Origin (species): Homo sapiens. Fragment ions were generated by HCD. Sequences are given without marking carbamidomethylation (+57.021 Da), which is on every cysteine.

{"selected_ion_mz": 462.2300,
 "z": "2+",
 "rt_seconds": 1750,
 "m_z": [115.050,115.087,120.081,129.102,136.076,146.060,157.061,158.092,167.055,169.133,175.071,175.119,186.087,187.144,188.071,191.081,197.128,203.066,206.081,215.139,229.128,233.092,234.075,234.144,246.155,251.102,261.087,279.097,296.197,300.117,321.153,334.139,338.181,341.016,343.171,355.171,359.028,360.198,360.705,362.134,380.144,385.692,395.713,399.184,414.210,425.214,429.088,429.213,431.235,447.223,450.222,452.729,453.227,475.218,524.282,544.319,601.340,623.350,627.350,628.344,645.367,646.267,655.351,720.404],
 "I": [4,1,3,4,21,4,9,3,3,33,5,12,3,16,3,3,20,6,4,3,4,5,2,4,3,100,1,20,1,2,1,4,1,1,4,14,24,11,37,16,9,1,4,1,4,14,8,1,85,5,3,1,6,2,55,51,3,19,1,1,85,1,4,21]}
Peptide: DYTIANAR (fairly high)
Elemental formula: C39H62N12O14; Monoisotopic mass: 922.4508 Da; Precursor error: -5.8 ppm; Share of listed intensity explained: 60%; Protein's organism: Homo sapiens; Observed mass: 922.445 Da; Order not shown by the fragments: D1-Y2
Interpreted peaks:
136.076  imm Y
158.092  y1-NH3
175.119  y1
186.087  internal-AN
187.144  internal-TI-CO
197.128  internal-TI-H2O
215.139  internal-TI
229.128  y2-NH3
246.155  y2
251.102  a2
261.087  b2-H2O
279.097  b2
343.171  y3-NH3
360.198  y3
362.134  b3-H2O
380.144  b3
395.713  y7-H2O++
414.210  y4-NH3
431.235  y4
453.227  precursor-H2O++
475.218  b4-H2O
544.319  y5
627.350  y6-H2O
628.344  y6-NH3
645.367  y6